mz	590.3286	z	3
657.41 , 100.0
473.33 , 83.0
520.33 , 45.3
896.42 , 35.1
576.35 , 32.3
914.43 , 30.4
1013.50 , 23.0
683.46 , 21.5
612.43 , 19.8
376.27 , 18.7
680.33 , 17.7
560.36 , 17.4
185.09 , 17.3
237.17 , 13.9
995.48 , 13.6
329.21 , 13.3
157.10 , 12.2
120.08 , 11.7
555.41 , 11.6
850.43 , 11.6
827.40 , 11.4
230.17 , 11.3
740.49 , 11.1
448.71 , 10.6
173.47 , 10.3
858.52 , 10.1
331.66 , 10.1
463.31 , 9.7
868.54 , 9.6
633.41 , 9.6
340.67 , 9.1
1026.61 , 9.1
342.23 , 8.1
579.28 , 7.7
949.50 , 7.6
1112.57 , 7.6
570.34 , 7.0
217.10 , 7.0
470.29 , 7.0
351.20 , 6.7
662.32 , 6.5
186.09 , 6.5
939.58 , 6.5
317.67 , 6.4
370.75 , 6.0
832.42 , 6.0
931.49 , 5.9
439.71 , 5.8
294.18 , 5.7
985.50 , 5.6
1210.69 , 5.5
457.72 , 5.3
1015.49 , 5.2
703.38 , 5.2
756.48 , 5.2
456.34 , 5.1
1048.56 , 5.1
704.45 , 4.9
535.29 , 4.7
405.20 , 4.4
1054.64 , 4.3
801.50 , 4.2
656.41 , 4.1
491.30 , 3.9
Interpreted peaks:
y1	376.27
y2	473.33
y2^2	237.17
y3	560.36
y4	657.41
y4^2	329.21
y5	756.48
b3	579.28
b4	680.33
b5	827.40
b6	914.43
b7	1013.50
b8	1112.57
b4-18	662.32
b6-64	850.43
b6-18	896.42
b7-64	949.50
b7-18	995.48
b8-64	1048.56
a7	985.50
int(PS-28)	157.10
int(PS)	185.09
F immonium	120.08
tag ion	230.17
Candidate: (+229.16)-MM(+15.99)ATFSVVPSPK(+229.16)
Match probability: 50%
Competing matches: (+229.16)-M(+15.99)MATFSVVPSPK(+229.16) [45%]
Positional isomers that this scan does not fully resolve.
Species: Chaetomium thermophilum

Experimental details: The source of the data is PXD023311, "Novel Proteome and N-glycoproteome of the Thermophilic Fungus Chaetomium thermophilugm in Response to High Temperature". Sample: Thermochaetoides thermophila. The sample: strain: CGMCC 3.17990; material: mycelium; medium: CCM medium; time: 3 days growth; temperature: 30, 50 and 55 °C mixed in one TMT set; fraction: 9. Protein digestion was performed with trypsin. Acquisition details: instrument Q Exactive Plus, fragmentation HCD.